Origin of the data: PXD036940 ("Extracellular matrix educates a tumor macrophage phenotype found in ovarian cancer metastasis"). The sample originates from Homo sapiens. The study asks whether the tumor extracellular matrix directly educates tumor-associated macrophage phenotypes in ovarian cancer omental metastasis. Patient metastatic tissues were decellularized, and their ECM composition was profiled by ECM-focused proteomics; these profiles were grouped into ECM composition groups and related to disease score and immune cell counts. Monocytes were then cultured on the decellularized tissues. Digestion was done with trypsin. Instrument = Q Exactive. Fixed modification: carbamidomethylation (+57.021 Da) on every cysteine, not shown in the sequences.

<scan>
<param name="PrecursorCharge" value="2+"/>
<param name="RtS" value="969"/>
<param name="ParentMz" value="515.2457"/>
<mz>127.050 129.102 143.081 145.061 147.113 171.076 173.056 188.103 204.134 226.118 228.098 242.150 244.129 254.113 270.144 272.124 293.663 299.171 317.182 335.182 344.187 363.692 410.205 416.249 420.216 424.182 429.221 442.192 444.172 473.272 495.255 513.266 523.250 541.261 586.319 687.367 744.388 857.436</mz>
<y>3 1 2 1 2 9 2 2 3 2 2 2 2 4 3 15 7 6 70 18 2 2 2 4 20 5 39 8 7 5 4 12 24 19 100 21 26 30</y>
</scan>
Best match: GDP(+15.99)GTP(+15.99)GVP(+15.99)GK (confidence 90%)
Monoisotopic mass: 1028.4775 Da; Error: -0.6 ppm; Matched intensity: 88%; Bonds covered: 9 of 10; From protein: Collagen alpha-1(IV) chain (COL4A1, P02462); Species: Homo sapiens; Neutral mass: 1028.477 Da; Residues the ladder does not order: G1-D2
Ion assignments: 147.113 [y1] | 204.134 [y2] | 317.182 [y3] | 416.249 [y4] | 473.272 [y5] | 586.319 [y6] | 293.663 [y6++] | 687.367 [y7] | 344.187 [y7++] | 744.388 [y8] | 857.436 [y9] | 429.221 [y9++] | 173.056 [b2] | 444.172 [b5] | 129.102 [y1-H2O] | 299.171 [y3-H2O] | 335.182 [y7-H2O++] | 363.692 [y8-H2O++] | 420.216 [y9-H2O++] | 145.061 [a2] | 143.081 [int. P(+15.99)G-CO] | 171.076 [int. P(+15.99)G] | 254.113 [int. P(+15.99)GT-H2O] | 270.144 [int. P(+15.99)GV] | 272.124 [int. P(+15.99)GT] | 442.192 [int. P(+15.99)GTP(+15.99)G] | 541.261 [int. P(+15.99)GTP(+15.99)GV]